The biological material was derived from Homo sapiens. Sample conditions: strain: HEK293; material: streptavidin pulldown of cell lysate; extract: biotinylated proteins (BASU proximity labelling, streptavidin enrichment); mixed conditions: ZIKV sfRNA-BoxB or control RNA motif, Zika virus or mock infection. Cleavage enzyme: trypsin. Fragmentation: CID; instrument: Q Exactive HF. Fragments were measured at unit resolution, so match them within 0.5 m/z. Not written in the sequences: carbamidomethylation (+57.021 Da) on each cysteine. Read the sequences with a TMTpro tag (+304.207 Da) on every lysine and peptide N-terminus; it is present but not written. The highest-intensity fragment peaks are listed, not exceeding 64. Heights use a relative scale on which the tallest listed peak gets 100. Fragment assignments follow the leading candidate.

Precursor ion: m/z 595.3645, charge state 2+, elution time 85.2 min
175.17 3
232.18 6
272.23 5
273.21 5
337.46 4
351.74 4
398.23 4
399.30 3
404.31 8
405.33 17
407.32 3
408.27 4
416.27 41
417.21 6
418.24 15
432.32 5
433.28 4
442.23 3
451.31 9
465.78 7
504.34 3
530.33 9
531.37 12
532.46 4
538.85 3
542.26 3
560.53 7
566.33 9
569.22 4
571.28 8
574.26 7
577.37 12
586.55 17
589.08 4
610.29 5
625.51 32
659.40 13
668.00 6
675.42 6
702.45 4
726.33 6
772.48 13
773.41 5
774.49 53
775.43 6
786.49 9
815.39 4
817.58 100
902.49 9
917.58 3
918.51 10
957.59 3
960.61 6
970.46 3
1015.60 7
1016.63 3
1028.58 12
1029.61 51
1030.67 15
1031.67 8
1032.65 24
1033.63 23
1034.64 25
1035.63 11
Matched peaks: {"175.17": "y1+", "416.27": "y3+", "772.48": "y6+", "418.24": "b1+", "774.49": "b4+", "902.49": "b5+", "1015.60": "b6+", "398.23": "y3-H2O+", "531.37": "b2+ or y4+", "659.40": "y5+ or b3+", "586.55": "parent-H2O++", "417.21": "y3+ isotope", "773.41": "y6+ isotope", "775.43": "b4+ isotope", "1016.63": "b6+ isotope"}
Rank 1: LLQDQLR [0.95]
Elemental formula: C46[13C]7H93N13[15N]2O15
Error: -0.6 ppm
From protein: Myosin phosphatase Rho-interacting protein (MPRIP, Q6WCQ1)
Residues: 699-705
Taxon: Homo sapiens
Neutral mass: 1188.714 Da
Order not fixed by the main ion series: L2-D4